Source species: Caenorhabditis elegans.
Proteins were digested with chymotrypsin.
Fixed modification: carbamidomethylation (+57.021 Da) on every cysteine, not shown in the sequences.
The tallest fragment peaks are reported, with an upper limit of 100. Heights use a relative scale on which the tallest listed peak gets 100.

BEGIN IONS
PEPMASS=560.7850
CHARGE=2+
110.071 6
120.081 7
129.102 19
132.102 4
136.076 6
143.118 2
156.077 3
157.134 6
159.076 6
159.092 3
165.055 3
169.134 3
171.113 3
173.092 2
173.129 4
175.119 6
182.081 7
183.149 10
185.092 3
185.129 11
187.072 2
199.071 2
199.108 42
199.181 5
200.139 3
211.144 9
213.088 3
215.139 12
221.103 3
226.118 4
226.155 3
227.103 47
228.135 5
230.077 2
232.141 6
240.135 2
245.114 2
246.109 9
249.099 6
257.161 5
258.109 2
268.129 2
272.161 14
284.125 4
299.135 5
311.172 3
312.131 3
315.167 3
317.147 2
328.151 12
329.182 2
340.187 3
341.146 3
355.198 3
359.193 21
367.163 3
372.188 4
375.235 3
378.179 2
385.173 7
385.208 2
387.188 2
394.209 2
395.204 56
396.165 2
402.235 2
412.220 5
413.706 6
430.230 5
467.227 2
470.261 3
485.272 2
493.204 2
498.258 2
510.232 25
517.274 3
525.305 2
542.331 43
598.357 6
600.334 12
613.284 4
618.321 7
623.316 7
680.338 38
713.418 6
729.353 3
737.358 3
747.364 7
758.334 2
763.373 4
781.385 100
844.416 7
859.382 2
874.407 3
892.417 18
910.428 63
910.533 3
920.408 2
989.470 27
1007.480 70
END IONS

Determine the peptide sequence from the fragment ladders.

The precursor at m/z 560.7850, charge 2+, has a neutral mass of 1119.555 Da.

y ladder (C-terminus first), start = water + proton (19.018):
y1 182.081: +163.063 = Y
y3 395.204: +213.123 = a gap that may be G + R, or N + V (this step gives no order)
y4 510.232: +115.028 = D
y5 623.316: +113.084 = L/I
y6 680.338: +57.022 = G
y7 781.385: +101.047 = T
y8 910.428: +129.043 = E
y9 1007.480: +97.052 = P
Spacing between the final y ion and MH+: 113.08 = L/I

b series, read from the N-terminus, starting from a proton (1.007):
b2 211.144: +210.137 = a gap that may be L/I + P (this step gives no order)
b3 340.187: +129.043 = E
b5 498.258: +158.071 = a gap that may be A + S, or G + T (this step gives no order)

Result: LPETGLD<213.123>Y, incomplete where a mass is shown. Any L could be I.

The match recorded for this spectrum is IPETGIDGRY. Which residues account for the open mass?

Gap 213.123 -> GR (213.123)
Calculated mass 1119.556 Da; observed 1119.555 Da.

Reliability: 99%
Annotation: 136.076 is imm Y; 143.118 is int GI-28; 159.076 is int TG; 171.113 is int GI; 182.081 is y1; 183.149 is a2; 199.108 is int PE-28; 211.144 is b2; 227.103 is int PE; 272.161 is int TGI; 328.151 is int PET; 340.187 is b3; 378.179 is y3-17; 385.173 is int PETG; 387.188 is int TGID; 395.204 is y3; 470.261 is a5; 493.204 is y4-17; 498.258 is b5; 510.232 is y4; 613.284 is int PETGID; 623.316 is y5; 680.338 is y6; 763.373 is y7-18; 781.385 is y7; 892.417 is y8-18; 910.428 is y8; 989.470 is y9-18; 1007.480 is y9